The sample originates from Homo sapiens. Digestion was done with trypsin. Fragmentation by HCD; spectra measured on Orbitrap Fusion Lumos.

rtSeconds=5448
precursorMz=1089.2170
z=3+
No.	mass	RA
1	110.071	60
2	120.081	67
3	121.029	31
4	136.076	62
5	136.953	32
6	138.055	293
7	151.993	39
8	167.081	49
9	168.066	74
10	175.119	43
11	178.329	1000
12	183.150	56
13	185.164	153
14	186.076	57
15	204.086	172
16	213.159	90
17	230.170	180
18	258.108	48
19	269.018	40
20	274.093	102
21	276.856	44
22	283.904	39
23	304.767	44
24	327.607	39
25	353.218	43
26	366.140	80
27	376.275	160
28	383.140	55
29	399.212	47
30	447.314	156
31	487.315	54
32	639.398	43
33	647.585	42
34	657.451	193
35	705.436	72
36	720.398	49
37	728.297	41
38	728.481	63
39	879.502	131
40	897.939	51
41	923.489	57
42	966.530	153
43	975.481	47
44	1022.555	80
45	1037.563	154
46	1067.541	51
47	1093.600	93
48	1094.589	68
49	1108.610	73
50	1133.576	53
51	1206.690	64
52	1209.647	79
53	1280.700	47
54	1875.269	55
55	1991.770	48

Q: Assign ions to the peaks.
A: 376.275 is y1 +K[TMT6plex], 705.436 is y4 +SLE, 353.218 is y4++, 879.502 is y6 +SS, 966.530 is y7 +S, 1037.563 is y8 +A, 1108.610 is y9 +A, 1209.647 is y10 +T, 1280.700 is y11 +A, 487.315 is b2 +EK[TMT6plex], 923.489 is b5 +LC[Carbamidomethyl]Y, 1022.555 is b6 +V, 1093.600 is b7 +A, 1206.690 is b8 +L, 120.081 is Imm-F, 136.076 is Imm-Y, 230.170 is intact tag

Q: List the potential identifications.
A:
- EK[TMT6plex]LC[Carbamidomethyl]YVALDFEQEMATAASSSSLEK[TMT6plex]: 99%